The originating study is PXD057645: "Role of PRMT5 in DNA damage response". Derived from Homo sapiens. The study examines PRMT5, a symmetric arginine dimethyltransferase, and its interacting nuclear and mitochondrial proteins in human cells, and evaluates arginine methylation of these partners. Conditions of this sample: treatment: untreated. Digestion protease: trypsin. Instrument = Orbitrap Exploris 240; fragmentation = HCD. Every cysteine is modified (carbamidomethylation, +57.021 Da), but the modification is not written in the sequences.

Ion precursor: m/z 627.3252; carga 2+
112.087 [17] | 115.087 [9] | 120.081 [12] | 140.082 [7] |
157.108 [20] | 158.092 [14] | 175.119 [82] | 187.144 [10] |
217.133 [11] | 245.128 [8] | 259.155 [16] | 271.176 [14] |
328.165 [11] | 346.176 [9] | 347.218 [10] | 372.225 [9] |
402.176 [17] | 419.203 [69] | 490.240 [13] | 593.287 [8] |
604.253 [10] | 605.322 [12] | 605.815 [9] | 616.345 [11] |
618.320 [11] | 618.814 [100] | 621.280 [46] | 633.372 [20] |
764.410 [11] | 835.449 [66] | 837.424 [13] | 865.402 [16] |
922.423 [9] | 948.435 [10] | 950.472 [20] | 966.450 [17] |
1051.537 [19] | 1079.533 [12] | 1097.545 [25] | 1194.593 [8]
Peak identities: 112.087 [imm R-NH3]; 120.081 [imm F]; 157.108 [y1-H2O]; 158.092 [y1-NH3]; 175.119 [y1]; 217.133 [PF-CO internal]; 245.128 [PF internal]; 271.176 [y2-NH3]; 328.165 [PFT-H2O internal]; 346.176 [PFT internal]; 372.225 [y3-NH3]; 402.176 [b3-NH3]; 419.203 [b3]; 490.240 [b4]; 593.287 [a5]; 604.253 [b5-NH3]; 616.345 [y5-NH3]; 618.320 [precursor-H2O(2+)]; 618.814 [precursor-NH3(2+)]; 621.280 [b5]; 633.372 [y5]; 764.410 [y6]; 835.449 [y7]; 865.402 [b7]; 948.435 [b8-H2O]; 950.472 [y8]; 966.450 [b8]; 1051.537 [a9]; 1079.533 [b9]; 1097.545 [y9]
Likeliest peptide: RFDAMPFTLR - 0.99
Modified residues: none
Elemental formula: C57H88N16O14S
Calculated monoisotopic mass: 1252.6387 Da
Mass error: -2.2 ppm
Explained intensity: 87%
Cleavages seen: 8 of 9
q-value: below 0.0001
Source protein: Proliferation-associated protein 2G4 (PA2G4, Q9UQ80)
Precursor neutral mass: 1252.636 Da
Residues the ladder does not order: P6-F7